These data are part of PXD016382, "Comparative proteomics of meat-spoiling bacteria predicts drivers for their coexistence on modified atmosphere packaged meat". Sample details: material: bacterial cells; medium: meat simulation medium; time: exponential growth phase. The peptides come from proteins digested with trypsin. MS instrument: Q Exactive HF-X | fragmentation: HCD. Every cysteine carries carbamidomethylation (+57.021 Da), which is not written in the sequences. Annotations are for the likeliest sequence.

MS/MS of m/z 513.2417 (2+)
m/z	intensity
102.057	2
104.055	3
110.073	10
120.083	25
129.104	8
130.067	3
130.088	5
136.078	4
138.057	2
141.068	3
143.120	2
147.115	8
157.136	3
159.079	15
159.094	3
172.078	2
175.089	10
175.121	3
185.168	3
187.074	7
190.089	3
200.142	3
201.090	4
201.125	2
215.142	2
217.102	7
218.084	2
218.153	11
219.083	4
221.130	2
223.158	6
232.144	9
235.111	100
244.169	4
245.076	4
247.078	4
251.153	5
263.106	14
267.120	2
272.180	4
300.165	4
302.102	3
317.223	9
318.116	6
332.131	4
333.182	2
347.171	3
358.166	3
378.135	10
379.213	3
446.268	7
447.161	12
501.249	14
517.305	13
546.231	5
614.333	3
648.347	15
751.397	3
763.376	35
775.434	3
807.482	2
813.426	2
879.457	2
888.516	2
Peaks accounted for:
ion	m/z
y1 +K	147.115
y2 +A	218.153
y3 +V	317.223
y4 +E	446.268
y5 +A	517.305
y6 +M	648.347
y7 +D	763.376
b2 +DF	263.106
b3 +D	378.135
y1-H2O	129.104
y1-NH3	130.088
y2-H2O	200.142
y2-NH3	201.125
a2	235.111
int AE	201.090
int DM-CO	219.083
int DM	247.078
int DMA	318.116
int MAE	332.131
int DMAE	447.161
immonium E	102.057
immonium M	104.055
immonium F	120.083
Candidate: DFDMAEVAK - 99%
Error: +14.9 ppm
Explained intensity: 64%
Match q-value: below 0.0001
Order not fixed by the main ion series: D1-F2